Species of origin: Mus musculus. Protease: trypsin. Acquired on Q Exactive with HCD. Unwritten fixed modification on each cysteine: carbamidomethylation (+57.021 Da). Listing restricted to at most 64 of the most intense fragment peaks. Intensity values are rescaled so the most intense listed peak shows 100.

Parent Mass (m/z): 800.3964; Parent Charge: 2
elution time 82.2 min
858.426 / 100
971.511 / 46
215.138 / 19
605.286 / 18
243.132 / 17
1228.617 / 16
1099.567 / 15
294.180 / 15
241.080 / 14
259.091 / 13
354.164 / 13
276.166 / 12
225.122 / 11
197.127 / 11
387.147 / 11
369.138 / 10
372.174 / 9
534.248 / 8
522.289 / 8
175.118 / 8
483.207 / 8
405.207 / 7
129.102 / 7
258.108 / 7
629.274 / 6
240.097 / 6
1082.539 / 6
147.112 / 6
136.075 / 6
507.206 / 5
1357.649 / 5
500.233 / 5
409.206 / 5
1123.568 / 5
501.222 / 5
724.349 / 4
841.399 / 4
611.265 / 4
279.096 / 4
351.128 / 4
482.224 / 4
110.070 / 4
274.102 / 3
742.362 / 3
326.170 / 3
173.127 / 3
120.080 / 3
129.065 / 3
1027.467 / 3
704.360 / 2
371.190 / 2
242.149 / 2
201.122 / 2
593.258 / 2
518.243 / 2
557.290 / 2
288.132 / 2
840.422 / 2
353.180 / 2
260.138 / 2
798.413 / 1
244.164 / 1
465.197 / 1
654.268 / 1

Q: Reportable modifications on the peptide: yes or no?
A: No, nothing to report.

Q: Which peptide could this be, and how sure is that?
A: ELEEQLGPVAEETR
Posterior probability: 0.99
Other contenders: -

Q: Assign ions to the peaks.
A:
mz,ion
175.118,y1
276.166,y2
405.207,y3
534.248,y4
605.286,y5
704.360,y6
858.426,y8
971.511,y9
1099.567,y10
1228.617,y11
1357.649,y12
243.132,b2
372.174,b3
629.274,b5
742.362,b6
840.422,y8-H2O
841.399,y8-NH3
1082.539,y10-NH3
225.122,b2-H2O
354.164,b3-H2O
483.207,b4-H2O
611.265,b5-H2O
724.349,b6-H2O
215.138,a2
197.127,int. PV
240.097,int. EQ-H2O
241.080,int. EE-H2O
242.149,int. QL
258.108,int. EQ
259.091,int. EE
353.180,int. EQL-H2O
369.138,int. EEQ-H2O
371.190,int. EQL
387.147,int. EEQ
500.233,int. LEEQ

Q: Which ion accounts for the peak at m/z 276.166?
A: The ion at m/z 276.166 is y2, corresponding to the last 2 residues (TR), charge 1+.